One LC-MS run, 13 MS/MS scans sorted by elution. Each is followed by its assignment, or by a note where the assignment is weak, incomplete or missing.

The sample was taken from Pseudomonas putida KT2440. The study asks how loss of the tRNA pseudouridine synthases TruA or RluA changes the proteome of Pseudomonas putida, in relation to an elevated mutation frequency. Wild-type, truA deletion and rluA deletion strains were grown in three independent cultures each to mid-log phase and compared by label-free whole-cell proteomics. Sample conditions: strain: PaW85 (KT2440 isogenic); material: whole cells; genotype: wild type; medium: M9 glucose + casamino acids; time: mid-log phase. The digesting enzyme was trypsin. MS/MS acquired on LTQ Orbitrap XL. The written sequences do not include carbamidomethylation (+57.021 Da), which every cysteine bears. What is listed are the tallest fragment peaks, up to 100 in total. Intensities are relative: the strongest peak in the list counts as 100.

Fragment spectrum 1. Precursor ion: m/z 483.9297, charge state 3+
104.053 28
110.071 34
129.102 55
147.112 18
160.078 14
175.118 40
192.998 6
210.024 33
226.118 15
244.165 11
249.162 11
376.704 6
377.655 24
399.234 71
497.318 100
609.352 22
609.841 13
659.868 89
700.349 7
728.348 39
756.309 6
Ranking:
  MTGRPNAPQPPKR: probable, 90%
Monoisotopic mass: 1448.7671 Da
Protein: Glucans biosynthesis glucosyltransferase H (opgH, Q88D04)
Ions assigned: 104.053 imm. M; 175.118 y1; 226.118 internal PQ; 249.162 y4++; 497.318 y4; 659.868 y12++; 700.349 a7; 728.348 b7

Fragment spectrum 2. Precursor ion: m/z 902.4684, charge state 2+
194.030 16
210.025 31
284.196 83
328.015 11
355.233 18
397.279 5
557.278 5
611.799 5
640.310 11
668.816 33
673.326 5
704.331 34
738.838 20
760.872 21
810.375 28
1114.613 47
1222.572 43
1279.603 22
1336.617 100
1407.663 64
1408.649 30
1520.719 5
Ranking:
  GIILAGGPESVHEANSPR: probable, 90%
Monoisotopic mass: 1802.9275 Da
Protein: GMP synthase [glutamine-hydrolyzing] (guaA, Q88P21)
Ions assigned: 284.196 b3; 355.233 internal ILAG; 397.279 b4; 611.799 y11++; 640.310 y12++; 668.816 y13++; 673.326 y6; 704.331 y14++; 760.872 y15++; 810.375 y7; 1222.572 y11; 1279.603 y12; 1336.617 y13; 1407.663 y14; 1520.719 y15

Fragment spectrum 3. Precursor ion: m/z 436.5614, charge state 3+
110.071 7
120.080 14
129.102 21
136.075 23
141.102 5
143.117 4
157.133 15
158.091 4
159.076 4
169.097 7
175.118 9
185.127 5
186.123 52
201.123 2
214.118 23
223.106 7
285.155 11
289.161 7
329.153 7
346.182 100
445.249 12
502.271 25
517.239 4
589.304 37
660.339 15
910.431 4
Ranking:
  NVALSYASGVGGGR: confident, 99%
Monoisotopic mass: 1306.6630 Da
Protein: Ketol-acid reductoisomerase (NADP(+)) (ilvC, Q88DZ0)
Ions assigned: 136.075 imm. Y; 157.133 internal AL-CO; 158.091 y1-NH3; 159.076 internal AS; 175.118 y1; 185.127 internal AL; 186.123 a2; 201.123 internal LS; 214.118 b2; 285.155 b3; 289.161 y3; 329.153 y4-NH3; 346.182 y4; 445.249 y5; 502.271 y6; 589.304 y7; 660.339 y8; 910.431 y10

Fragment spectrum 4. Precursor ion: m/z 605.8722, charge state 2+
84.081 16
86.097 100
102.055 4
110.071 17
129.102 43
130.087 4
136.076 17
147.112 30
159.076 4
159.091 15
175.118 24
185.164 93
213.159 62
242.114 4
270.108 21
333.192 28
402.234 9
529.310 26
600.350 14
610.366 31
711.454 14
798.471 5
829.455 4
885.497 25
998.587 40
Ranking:
  VILSSPVISPAK: confident, 99%
Monoisotopic mass: 1209.7333 Da
Protein: Glutamate synthase [NADPH] large chain (gltB, Q88CV4)
Ions assigned: 84.081 imm. K-NH3; 86.097 imm. L/I; 129.102 y1-H2O; 130.087 y1-NH3; 147.112 y1; 185.164 a2; 213.159 b2; 402.234 y4; 798.471 y8; 885.497 y9; 998.587 y10

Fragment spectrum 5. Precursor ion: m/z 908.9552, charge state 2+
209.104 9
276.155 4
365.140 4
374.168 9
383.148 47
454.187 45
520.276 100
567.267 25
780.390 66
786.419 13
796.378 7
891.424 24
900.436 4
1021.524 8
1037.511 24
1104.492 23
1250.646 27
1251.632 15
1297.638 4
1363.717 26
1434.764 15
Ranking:
  MNHALTQLQPYPFEK: confident, 99%
Monoisotopic mass: 1815.8978 Da
Protein: N-succinyl-L,L-diaminopimelate aminotransferase alternative (dapC, Q88MI3)
Ions assigned: 209.104 internal HA; 276.155 y2; 365.140 b3-H2O; 374.168 internal PFE; 383.148 b3; 454.187 b4; 520.276 y4; 567.267 b5; 780.390 y6; 786.419 y13++; 796.378 b7; 891.424 y7-NH3; 900.436 prec-NH3++; 1021.524 y8; 1037.511 b9; 1250.646 y10; 1297.638 b11; 1363.717 y11; 1434.764 y12

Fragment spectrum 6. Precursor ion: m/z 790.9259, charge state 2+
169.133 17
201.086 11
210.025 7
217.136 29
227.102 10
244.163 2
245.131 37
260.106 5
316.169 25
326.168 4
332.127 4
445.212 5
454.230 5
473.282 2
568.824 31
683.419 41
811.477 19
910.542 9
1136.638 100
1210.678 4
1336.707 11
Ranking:
  LMAEPEVQPIGLGAR: confident, 99%
Monoisotopic mass: 1579.8392 Da
Protein: aminomethyltransferase (gcvT-I, Q88P67)
Ions assigned: 201.086 internal AE; 217.136 a2; 227.102 internal EP; 245.131 b2; 316.169 b3; 326.168 internal PEV; 332.127 internal MAE; 445.212 b4; 454.230 internal PEVQ; 473.282 y5; 568.824 y11++; 683.419 y7; 811.477 y8; 910.542 y9; 1136.638 y11

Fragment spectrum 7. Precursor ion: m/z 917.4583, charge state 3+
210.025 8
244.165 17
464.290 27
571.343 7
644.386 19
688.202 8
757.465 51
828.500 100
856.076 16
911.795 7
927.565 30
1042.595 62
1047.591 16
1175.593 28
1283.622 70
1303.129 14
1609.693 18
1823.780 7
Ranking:
  ALSEGVEYRDASDTDVDVALNRLNK: probable, 90%
Monoisotopic mass: 2749.3519 Da
Protein: Succinate dehydrogenase flavoprotein subunit (sdhA, Q88FA7)
Ions assigned: 244.165 a3; 464.290 y8++; 571.343 y10++; 644.386 y5; 757.465 y6; 828.500 y7; 856.076 y23+++; 927.565 y8; 1042.595 y9; 1175.593 y21++; 1283.622 y23++; 1609.693 b15; 1823.780 b17

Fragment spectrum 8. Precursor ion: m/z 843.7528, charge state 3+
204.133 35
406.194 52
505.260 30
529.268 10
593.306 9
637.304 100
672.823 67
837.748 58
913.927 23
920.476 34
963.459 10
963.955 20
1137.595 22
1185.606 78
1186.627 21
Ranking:
  RPGLFYWHTDAPQEQVVVSDGK: probable, 90%
Monoisotopic mass: 2528.2448 Da
Protein: Outer-membrane lipoprotein carrier protein (lolA, Q88FS9)
Ions assigned: 204.133 y2; 406.194 y4; 505.260 y5; 529.268 b8++; 593.306 y11++; 637.304 b10++; 672.823 b11++; 837.748 prec-H2O+++; 913.927 b15++; 920.476 b7; 963.459 b16++; 963.955 b16++ M+1; 1185.606 y11

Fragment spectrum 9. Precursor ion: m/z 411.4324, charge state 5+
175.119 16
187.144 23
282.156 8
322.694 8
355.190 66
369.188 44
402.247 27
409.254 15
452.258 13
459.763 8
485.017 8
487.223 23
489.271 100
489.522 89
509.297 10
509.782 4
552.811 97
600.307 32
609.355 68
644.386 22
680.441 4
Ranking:
  VSGRGELHLSVLIETMRR: probable, 90%
Monoisotopic mass: 2052.1262 Da
Protein: Large ribosomal subunit assembly factor BipA (typA, Q88CY5)
Ions assigned: 175.119 y1; 282.156 y4++; 452.258 y11+++; 459.763 y7++; 509.297 y8++; 552.811 y9++; 609.355 y10++

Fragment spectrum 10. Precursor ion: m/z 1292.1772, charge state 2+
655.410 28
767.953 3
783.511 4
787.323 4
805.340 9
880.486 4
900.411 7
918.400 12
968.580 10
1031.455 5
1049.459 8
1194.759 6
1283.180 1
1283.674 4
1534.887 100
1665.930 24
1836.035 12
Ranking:
  LSMAESEGLMPQDLINAKPVAAAVK: probable, 90%
Monoisotopic mass: 2582.3448 Da
Protein: DNA-directed RNA polymerase subunit beta (rpoB, Q88QP2)
Ions assigned: 655.410 y7; 767.953 y15++; 783.511 y8; 787.323 b8-H2O; 805.340 b8; 900.411 b9-H2O; 968.580 y10; 1031.455 b10-H2O; 1049.459 b10; 1194.759 y12; 1283.180 prec-H2O++; 1283.674 prec-NH3++; 1534.887 y15; 1665.930 y16; 1836.035 y18

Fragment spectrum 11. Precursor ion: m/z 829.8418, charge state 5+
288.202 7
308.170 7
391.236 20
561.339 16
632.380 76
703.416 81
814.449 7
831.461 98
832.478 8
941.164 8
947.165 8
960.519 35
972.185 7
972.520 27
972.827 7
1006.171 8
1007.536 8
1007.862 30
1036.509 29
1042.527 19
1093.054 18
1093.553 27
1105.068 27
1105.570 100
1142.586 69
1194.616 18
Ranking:
  VAHAGGPLGAYSEVHTLPEANLVKLPDTISFEQAAAVMLK: probable, 90%
Monoisotopic mass: 4144.1667 Da
Protein: NADPH:quinone reductase (qor-I, Q88RQ7)
Ions assigned: 308.170 b3; 391.236 y3; 561.339 y5; 632.380 y6; 703.416 y7; 814.449 y8-NH3; 960.519 y9; 972.520 y18-NH3++; 1036.509 b21++; 1093.054 b22++; 1093.553 b22++ M+1; 1105.570 b32+++; 1142.586 b23++; 1194.616 y11

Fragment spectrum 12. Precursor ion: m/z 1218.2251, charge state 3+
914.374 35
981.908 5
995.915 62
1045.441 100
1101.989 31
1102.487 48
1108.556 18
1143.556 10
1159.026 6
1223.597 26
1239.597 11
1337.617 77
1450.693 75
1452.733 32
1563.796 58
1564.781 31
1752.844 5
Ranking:
  MKEAVSEMVHYDEYDYVIINDDFDTALADLK: possible, 60%
  something else: possible, 40%
Ions assigned: 914.374 b15++; 995.915 b16++; 1045.441 b17++; 1101.989 b18++; 1102.487 b18++ M+1; 1108.556 y10; 1223.597 y11; 1337.617 y12; 1450.693 y13; 1563.796 y14

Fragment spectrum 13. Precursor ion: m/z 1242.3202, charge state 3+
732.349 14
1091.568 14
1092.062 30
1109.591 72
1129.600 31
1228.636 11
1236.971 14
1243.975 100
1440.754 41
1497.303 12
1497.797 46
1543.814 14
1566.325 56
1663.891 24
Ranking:
  (-17.03)-QMGVPVHINIEEIRKPELDAMLVAQSVAQQLER: possible, 60%
  something else: possible, 40%
Ions assigned: 732.349 b7; 1091.568 b19++; 1092.062 b19++ M+1; 1129.600 y10; 1440.754 y25++; 1497.303 y26++; 1543.814 y14; 1663.891 y29++